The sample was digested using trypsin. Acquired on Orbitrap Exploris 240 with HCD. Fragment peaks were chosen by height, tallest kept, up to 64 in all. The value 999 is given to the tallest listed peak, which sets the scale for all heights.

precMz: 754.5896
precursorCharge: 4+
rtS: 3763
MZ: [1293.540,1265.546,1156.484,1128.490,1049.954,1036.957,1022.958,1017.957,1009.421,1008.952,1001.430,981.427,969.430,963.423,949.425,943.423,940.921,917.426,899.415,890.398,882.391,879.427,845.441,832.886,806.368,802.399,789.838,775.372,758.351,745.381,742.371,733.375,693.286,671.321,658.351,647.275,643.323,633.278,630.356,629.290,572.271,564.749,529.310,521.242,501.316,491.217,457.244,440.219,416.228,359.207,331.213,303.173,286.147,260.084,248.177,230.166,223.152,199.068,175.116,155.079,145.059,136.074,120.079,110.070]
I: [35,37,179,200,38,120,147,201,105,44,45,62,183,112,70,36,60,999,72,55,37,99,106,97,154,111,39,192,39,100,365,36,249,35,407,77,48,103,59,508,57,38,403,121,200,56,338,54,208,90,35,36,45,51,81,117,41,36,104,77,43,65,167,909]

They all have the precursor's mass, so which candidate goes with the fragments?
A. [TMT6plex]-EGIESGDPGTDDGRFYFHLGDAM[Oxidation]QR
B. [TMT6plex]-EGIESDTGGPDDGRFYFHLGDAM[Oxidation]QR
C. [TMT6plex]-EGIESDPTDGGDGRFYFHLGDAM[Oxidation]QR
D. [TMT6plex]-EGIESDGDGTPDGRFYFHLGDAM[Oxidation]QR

It's A: [TMT6plex]-EGIESGDPGTDDGRFYFHLGDAM[Oxidation]QR.

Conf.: 0.99
Peak labels: H immonium (110.070), F immonium (120.079), Y immonium (136.074), internal SG (145.059), internal PG (155.079), y1 (175.116), whole tag (230.166), internal SGD (260.084), y2-NH3 (286.147), y2 (303.173), a1 (331.213), b1 (359.207), b2 (416.228), y4-CH4SO (457.244), a3 (501.316), y4 (521.242), b3 (529.310), y5-CH4SO (572.271), y6-CH4SO (629.290), a4 (630.356), b4 (658.351), y6 (693.286), y7-CH4SO (742.371), b5 (745.381), b6 (802.399), y7 (806.368), y8-CH4SO (879.427), b7-H2O (899.415), b7 (917.426), y8 (943.423), b16²⁺ (963.423), y17-CH4SO²⁺ (969.430), y17²⁺ (1001.430), y18-CH4SO²⁺ (1017.957), b17²⁺ (1036.957), y18²⁺ (1049.954)